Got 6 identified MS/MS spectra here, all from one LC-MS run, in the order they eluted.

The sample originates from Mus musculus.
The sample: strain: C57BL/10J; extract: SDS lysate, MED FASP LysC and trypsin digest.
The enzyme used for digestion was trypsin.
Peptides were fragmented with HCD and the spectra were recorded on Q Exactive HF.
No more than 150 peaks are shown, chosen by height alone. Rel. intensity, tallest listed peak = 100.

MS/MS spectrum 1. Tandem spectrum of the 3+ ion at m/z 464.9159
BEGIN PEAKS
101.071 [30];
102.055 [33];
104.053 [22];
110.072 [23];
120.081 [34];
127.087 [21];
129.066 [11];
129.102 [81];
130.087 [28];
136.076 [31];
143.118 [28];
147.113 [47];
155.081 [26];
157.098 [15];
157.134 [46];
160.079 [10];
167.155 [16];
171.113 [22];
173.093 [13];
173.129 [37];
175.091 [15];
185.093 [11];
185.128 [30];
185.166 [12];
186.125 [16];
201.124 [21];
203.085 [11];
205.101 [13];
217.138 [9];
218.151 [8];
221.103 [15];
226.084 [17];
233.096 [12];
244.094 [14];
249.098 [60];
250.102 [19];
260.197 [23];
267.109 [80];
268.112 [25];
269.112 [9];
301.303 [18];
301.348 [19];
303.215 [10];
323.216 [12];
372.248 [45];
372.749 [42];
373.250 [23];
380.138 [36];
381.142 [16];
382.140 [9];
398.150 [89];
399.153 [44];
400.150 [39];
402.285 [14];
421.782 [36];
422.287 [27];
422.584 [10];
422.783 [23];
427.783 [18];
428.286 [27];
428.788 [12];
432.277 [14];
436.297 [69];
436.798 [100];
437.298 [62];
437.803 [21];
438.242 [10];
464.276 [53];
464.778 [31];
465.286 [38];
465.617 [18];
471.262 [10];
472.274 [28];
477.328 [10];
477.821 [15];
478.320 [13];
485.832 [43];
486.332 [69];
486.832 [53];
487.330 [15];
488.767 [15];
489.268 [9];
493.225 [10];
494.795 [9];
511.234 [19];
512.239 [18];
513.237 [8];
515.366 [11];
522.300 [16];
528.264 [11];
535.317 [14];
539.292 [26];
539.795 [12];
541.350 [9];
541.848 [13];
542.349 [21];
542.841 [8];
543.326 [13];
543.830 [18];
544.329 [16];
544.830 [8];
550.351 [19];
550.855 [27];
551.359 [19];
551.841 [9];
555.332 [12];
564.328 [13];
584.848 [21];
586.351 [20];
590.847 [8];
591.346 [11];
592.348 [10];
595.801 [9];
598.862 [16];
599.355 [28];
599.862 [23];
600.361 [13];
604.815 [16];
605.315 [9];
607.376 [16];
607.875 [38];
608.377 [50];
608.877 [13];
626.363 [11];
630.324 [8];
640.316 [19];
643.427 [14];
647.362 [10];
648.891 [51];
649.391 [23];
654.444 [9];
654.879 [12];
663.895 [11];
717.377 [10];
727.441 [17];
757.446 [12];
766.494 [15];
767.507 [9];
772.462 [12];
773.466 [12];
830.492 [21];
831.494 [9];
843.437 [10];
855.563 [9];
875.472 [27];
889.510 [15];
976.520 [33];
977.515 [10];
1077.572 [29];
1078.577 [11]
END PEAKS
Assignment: IAMTTCEQIVRK (prob. 99%)
Elemental formula: C58H105N17O18S2
Residues whose order the peaks leave open: I1-A2
Fragment annotation: y1 = 147.113 | y2 = 303.215 | y3 = 402.285 | y4 = 515.366 | y5 = 643.427 | y6 = 772.462 | y7 = 875.472 | y7(2+) = 438.242 | y8 = 976.520 | y8(2+) = 488.767 | y9 = 1077.572 | y9(2+) = 539.292 | y10(2+) = 604.815 | b2 = 185.128 | y1-H2O = 129.102 | y1-NH3 = 130.087 | y10-H2O(2+) = 595.801 | a2 = 157.134 | imm. Q = 101.071 | imm. E = 102.055 | imm. M = 104.053 | y8(2+)+i = 489.268 | y9(2+)+i = 539.795 | y10(2+)+i = 605.315 | y6+i = 773.466 | y8+i = 977.515 | y9+i = 1078.577

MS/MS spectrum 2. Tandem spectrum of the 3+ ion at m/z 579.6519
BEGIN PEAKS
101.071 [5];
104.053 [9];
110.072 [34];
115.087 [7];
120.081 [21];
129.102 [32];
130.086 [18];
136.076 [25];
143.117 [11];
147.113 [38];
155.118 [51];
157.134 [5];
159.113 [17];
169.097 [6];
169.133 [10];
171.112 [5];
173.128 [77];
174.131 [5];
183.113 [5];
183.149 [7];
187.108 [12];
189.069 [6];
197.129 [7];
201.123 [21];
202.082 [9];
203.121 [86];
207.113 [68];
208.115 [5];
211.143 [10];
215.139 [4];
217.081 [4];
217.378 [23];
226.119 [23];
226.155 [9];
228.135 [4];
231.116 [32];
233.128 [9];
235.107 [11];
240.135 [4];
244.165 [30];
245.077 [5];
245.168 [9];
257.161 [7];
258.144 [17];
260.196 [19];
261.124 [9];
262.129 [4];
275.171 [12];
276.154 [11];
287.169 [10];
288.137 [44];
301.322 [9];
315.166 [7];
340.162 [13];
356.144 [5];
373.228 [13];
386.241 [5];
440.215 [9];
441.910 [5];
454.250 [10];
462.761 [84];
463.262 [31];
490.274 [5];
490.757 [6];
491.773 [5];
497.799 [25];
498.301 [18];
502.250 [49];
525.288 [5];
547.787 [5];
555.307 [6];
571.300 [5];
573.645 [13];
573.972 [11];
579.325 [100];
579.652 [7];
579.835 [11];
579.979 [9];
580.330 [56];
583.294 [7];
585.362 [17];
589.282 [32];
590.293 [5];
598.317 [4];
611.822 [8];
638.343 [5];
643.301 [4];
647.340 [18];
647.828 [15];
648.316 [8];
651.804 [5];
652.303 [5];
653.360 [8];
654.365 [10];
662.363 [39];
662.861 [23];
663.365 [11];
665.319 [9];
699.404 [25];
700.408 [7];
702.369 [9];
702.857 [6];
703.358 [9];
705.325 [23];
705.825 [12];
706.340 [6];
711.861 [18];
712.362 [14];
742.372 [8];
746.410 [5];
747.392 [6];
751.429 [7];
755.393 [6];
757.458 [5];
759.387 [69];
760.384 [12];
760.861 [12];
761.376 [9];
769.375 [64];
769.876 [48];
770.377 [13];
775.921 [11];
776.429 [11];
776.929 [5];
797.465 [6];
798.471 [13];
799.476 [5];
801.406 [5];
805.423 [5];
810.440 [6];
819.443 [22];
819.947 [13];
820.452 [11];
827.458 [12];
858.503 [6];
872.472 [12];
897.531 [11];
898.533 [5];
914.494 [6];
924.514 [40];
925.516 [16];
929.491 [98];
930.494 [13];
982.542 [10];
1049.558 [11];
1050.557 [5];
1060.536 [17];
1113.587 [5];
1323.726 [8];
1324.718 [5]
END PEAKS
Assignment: VSGGLPLMHVRISDQK (prob. 90%)
Elemental formula: C75H129N23O22S
Residues whose order the peaks leave open: G3-L5, P6-L7, H9-V10, R11-D14
Fragment annotation: y1 = 147.113 | y2 = 275.171 | y6 = 746.410 | y8 = 982.542 | y8(2+) = 491.773 | y9 = 1113.587 | y11 = 1323.726 | y11(2+) = 662.363 | y14(2+) = 775.921 | y15(2+) = 819.443 | b2 = 187.108 | y1-H2O = 129.102 | y1-NH3 = 130.086 | y2-H2O = 257.161 | y2-NH3 = 258.144 | y11-H2O(2+) = 653.360 | y15-H2O(2+) = 810.440 | b2-H2O = 169.097 | b3-H2O = 226.119 | a2 = 159.113 | prec-H2O(3+) = 573.645 | prec(3+) = 579.652 | imm. Q = 101.071 | imm. M = 104.053 | imm. H = 110.072 | y11(2+)+i = 662.861 | y11(2+)+2i = 663.365 | y14(2+)+i = 776.429 | y14(2+)+2i = 776.929 | y15(2+)+i = 819.947 | y15(2+)+2i = 820.452 | y11+i = 1324.718
Further peaks fit a co-eluting peptide: VMGLGLSPEEK [z=2] - b2 = 231.116 | y2 = 276.154 | b3 = 288.137 | y4 = 502.250 | y5 = 589.282 | y6 = 702.369 | y7 = 759.387 | y8 = 872.472 | y9 = 929.491 | y10 = 1060.536

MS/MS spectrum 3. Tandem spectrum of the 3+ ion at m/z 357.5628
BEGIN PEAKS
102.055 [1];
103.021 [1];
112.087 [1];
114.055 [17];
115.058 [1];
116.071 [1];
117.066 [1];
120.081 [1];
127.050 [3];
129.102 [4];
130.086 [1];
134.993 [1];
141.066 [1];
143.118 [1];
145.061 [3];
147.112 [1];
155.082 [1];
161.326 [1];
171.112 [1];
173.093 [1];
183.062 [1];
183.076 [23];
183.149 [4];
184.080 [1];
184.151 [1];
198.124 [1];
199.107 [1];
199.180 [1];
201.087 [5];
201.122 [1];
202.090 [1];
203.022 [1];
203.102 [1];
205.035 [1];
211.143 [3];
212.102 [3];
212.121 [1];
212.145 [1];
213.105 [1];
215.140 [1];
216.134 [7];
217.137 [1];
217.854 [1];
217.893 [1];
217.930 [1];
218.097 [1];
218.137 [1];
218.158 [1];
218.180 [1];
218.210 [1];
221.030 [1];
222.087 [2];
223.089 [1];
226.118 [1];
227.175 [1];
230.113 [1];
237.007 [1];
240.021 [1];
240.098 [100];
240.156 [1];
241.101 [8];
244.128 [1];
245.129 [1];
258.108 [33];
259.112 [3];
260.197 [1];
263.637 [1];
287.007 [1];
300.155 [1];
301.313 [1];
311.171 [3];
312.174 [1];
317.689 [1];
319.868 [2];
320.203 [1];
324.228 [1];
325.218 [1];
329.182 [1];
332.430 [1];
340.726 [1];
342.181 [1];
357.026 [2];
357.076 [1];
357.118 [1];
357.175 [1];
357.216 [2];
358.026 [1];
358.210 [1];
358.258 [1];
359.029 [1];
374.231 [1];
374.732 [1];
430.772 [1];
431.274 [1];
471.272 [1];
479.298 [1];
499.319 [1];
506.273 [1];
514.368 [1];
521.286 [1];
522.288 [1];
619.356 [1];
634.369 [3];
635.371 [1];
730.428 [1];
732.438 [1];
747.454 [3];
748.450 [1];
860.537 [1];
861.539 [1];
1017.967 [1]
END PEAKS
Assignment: LPLLLSRMK (prob. 90%)
Elemental formula: C49H91N13O11S
Residues whose order the peaks leave open: S6-M8
Fragment annotation: y1 = 147.112 | y4 = 521.286 | y5 = 634.369 | y5(2+) = 317.689 | y6 = 747.454 | y6(2+) = 374.231 | y7 = 860.537 | y7(2+) = 430.772 | y8(2+) = 479.298 | y8(3+) = 319.868 | b2 = 211.143 | b3 = 324.228 | y1-H2O = 129.102 | y1-NH3 = 130.086 | y6-NH3 = 730.428 | a2 = 183.149 | imm. R-NH3 = 112.087 | a2+i = 184.151 | b2+i = 212.145 | y8(3+)+i = 320.203 | y6(2+)+i = 374.732 | y7(2+)+i = 431.274 | y4+i = 522.288 | y5+i = 635.371 | y7+i = 861.539

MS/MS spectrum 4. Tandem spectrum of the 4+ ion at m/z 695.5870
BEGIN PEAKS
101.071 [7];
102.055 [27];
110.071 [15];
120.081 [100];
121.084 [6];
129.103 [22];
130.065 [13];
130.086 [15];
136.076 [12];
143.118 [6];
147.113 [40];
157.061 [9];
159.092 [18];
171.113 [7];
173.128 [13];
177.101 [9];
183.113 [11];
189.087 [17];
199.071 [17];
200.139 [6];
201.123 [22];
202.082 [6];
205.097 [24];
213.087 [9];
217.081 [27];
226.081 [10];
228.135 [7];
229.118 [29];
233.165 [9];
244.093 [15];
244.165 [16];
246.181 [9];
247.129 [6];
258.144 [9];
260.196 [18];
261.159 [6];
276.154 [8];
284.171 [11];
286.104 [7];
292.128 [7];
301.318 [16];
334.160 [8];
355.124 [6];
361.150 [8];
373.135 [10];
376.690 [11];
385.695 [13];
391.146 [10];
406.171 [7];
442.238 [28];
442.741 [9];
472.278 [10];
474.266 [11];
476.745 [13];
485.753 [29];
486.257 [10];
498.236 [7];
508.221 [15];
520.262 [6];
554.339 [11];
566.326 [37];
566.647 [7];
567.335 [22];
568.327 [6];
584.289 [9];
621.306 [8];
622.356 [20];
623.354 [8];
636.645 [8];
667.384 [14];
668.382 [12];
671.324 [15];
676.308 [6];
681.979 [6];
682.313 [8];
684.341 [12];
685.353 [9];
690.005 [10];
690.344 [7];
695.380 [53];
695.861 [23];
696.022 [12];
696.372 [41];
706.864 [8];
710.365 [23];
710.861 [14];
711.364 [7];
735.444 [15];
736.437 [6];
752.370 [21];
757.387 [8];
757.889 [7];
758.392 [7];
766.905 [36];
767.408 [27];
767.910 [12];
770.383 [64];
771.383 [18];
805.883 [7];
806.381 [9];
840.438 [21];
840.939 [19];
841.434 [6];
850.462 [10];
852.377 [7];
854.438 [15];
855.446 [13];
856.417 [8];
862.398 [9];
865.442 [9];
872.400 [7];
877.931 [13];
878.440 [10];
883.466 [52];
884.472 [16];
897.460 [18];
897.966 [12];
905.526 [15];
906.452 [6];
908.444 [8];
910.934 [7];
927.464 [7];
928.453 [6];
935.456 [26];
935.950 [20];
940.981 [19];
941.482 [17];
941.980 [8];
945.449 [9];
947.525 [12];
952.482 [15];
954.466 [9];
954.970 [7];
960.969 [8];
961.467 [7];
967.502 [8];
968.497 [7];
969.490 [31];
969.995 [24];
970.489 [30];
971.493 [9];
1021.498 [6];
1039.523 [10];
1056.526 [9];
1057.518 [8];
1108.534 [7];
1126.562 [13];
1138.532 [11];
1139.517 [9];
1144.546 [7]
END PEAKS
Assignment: VTVDQAEEPTVDQAEEAISSHAPDLK (prob. 90%)
Elemental formula: C117H187N31O47
Residues whose order the peaks leave open: V1-T2, V3-E8, P9-V11, D12-Q13, A14-A17, S19-A22, P23-D24
Fragment annotation: y1 = 147.113 | y2 = 260.196 | y4 = 472.278 | y8 = 854.438 | y9 = 967.502 | y13(2+) = 684.341 | y15(2+) = 805.883 | y18(2+) = 954.466 | y18(3+) = 636.645 | b2 = 201.123 | b8 = 872.400 | y1-H2O = 129.103 | y1-NH3 = 130.086 | y18-H2O(2+) = 945.449 | b2-H2O = 183.113 | a2 = 173.128 | imm. Q = 101.071 | imm. E = 102.055 | imm. H = 110.071 | y15(2+)+i = 806.381 | y8+i = 855.446 | y18(2+)+i = 954.970 | y9+i = 968.497
Further peaks fit a co-eluting peptide: FGSNFLSRDNPDLGTAFVK [z=3] - b2 = 205.097 | y2 = 246.181 | b3 = 292.128 | b4 = 406.171 | y6 = 622.356 | y8 = 850.462 | b10 = 1138.532

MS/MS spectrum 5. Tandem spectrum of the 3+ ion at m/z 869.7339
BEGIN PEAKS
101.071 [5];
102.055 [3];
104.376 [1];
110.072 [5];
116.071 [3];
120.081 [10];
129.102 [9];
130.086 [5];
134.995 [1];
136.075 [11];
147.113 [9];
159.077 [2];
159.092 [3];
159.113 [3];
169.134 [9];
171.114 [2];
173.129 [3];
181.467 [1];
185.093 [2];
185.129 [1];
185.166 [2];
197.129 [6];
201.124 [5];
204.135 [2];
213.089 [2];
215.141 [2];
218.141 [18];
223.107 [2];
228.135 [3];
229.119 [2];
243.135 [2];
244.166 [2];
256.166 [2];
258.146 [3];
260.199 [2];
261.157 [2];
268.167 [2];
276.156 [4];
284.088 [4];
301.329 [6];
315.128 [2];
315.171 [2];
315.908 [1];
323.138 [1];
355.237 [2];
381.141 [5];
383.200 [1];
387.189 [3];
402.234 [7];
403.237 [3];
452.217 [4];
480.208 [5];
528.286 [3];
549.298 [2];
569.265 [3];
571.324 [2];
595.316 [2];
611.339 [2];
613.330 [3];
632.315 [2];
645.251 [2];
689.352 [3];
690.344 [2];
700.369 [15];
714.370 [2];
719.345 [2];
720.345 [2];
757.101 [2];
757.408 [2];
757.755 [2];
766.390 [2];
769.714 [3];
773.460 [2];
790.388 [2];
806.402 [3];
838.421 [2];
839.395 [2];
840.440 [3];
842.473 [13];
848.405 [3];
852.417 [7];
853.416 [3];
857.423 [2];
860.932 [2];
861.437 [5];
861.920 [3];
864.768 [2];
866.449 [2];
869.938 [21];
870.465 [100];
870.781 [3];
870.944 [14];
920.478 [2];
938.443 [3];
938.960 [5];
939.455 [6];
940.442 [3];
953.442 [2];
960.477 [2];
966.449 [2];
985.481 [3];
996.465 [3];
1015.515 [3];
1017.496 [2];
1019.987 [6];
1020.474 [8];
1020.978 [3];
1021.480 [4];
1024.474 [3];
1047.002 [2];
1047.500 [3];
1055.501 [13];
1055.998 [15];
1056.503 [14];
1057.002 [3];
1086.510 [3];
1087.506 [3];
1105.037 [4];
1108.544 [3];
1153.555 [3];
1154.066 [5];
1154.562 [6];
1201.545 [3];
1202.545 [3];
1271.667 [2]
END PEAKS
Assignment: EGDPVAYYRNLQDFSYGNLEEK (prob. 99%)
Elemental formula: C116H167N29O40
Residues whose order the peaks leave open: E1-D3, Y8-Q12, G17-E20
Fragment annotation: y1 = 147.113 | y2 = 276.156 | y6 = 689.352 | y7 = 852.417 | y8 = 939.455 | y9 = 1086.510 | y10 = 1201.545 | y15(2+) = 938.443 | y16(2+) = 1019.987 | y17(2+) = 1055.501 | y18(2+) = 1105.037 | y19(2+) = 1153.555 | b6 = 569.265 | y1-H2O = 129.102 | y1-NH3 = 130.086 | y2-H2O = 258.146 | y3-H2O = 387.189 | y14-NH3(2+) = 848.405 | y17-NH3(2+) = 1047.002 | y20-NH3(2+) = 1202.545 | b3-H2O = 284.088 | b4-H2O = 381.141 | b5-H2O = 480.208 | a1 = 102.055 | a2 = 159.077 | int(PVA) = 268.167 | imm. Q = 101.071 | imm. F = 120.081 | imm. Y = 136.075 | y7+i = 853.416 | y17-NH3(2+)+i = 1047.500 | y17(2+)+i = 1055.998 | y17(2+)+2i = 1056.503 | y17(2+)+3i = 1057.002 | y9+i = 1087.506 | y19(2+)+i = 1154.066 | y19(2+)+2i = 1154.562

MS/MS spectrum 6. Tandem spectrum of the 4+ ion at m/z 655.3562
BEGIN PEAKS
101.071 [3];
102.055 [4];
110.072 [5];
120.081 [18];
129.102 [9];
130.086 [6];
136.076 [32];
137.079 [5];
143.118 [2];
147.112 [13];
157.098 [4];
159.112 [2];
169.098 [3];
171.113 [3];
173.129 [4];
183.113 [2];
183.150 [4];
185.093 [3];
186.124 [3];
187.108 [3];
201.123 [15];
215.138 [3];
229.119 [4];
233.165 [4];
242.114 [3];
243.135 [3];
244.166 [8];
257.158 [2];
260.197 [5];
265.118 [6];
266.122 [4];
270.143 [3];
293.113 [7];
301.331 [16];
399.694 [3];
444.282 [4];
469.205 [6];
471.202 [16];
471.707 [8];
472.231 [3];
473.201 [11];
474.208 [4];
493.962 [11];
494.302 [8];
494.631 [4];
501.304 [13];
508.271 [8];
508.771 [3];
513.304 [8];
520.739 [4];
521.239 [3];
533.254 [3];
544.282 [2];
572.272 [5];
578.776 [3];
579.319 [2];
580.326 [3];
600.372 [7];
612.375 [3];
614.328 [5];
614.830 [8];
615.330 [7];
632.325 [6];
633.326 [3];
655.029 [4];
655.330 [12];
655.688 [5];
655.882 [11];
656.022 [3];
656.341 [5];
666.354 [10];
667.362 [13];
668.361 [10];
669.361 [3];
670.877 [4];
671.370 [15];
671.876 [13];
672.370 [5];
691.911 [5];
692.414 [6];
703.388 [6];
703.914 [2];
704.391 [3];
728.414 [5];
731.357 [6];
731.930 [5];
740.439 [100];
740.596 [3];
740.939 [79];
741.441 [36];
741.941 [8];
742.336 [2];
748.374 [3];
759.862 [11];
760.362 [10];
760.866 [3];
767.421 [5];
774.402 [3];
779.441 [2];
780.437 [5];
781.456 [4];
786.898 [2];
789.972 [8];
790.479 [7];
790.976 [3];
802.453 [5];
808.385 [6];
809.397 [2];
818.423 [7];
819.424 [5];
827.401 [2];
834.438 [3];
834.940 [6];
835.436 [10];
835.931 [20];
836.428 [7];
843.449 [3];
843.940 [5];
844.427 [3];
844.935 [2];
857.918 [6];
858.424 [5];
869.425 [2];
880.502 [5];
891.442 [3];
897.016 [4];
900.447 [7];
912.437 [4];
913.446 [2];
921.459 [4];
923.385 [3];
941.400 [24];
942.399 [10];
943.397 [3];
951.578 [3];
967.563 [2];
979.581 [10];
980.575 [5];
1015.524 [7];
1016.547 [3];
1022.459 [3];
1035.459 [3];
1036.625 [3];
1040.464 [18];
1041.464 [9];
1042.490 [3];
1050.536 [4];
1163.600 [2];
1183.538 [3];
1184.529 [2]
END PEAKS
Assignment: TEHTPPYDVVPSMRPVVLVGPSLK (prob. 90%)
Elemental formula: C119H192N30O34S
Residues whose order the peaks leave open: T1-T4, P5-Y7, S12-L18, P21-S22
Fragment annotation: y1 = 147.112 | y2 = 260.197 | y4 = 444.282 | y5 = 501.304 | y6 = 600.372 | y13(2+) = 691.911 | y14(2+) = 740.439 | y14(3+) = 493.962 | y15(2+) = 789.972 | y17(2+) = 897.016 | b4 = 469.205 | b8 = 941.400 | b8(2+) = 471.202 | b9 = 1040.464 | b9(2+) = 520.739 | y1-H2O = 129.102 | y1-NH3 = 130.086 | y14-NH3(2+) = 731.930 | y15-NH3(2+) = 781.456 | b8-H2O = 923.385 | b9-H2O = 1022.459 | b19-H2O(2+) = 1050.536 | int(VG) = 157.098 | int(SL-CO) = 173.129 | int(SL-H2O) = 183.113 | int(PS) = 185.093 | int(SL) = 201.123 | int(GPS) = 242.114 | int(PSMR) = 472.231 | int(PPYD) = 473.201 | int(PPYDV) = 572.272 | imm. E = 102.055 | imm. H = 110.072 | imm. Y = 136.076 | imm. Y+i = 137.079 | b8(2+)+i = 471.707 | int(PPYD)+i = 474.208 | b9(2+)+i = 521.239 | y13(2+)+i = 692.414 | y14(2+)+i = 740.939 | y14(2+)+2i = 741.441 | y14(2+)+3i = 741.941 | y15(2+)+i = 790.479 | y15(2+)+2i = 790.976 | b8+i = 942.399 | b8+2i = 943.397 | b9+i = 1041.464